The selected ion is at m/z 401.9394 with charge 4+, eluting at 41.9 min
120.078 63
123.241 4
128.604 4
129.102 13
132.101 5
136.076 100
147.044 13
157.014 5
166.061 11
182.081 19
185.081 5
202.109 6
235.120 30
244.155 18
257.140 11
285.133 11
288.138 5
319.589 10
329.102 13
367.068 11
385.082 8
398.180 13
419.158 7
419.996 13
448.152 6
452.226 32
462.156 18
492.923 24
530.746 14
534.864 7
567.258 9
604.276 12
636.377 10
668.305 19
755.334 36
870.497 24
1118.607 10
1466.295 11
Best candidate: YPHFPAHSTDNRY, firm
Mods: none | Monoisotopic mass: 1603.7168 Da | Precursor error: +7.3 ppm | Intensity explained: 49% | Cleavages seen: 7 of 12 | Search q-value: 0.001 | Protein: Anaphase-promoting complex subunit 1 (ANAPC1, Q9H1A4) | Location: 1589-1601 | Precursor neutral mass: 1603.728 Da
Peak annotations:
136.076  imm Y
182.081  y1
235.120  internal PH
257.140  internal HF-CO
285.133  internal HF
398.180  b3
452.226  y3
530.746  y9²⁺
567.258  y4
604.276  y10²⁺
668.305  y5
755.334  y6

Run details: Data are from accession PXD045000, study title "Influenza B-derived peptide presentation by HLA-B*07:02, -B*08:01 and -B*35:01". Organism of origin: Homo sapiens. Recorded for this sample: strain: C1R.B*35:01; material: B-lymphoblastoid cells; genotype: transfected with HLA-B*35:01; treatment: uninfected; extract: HLA class I peptides immunopurified with W6/32 antibody; fraction: pool 4. No digest: the peptides were measured without adding a protease. The peptides were measured on Q Exactive.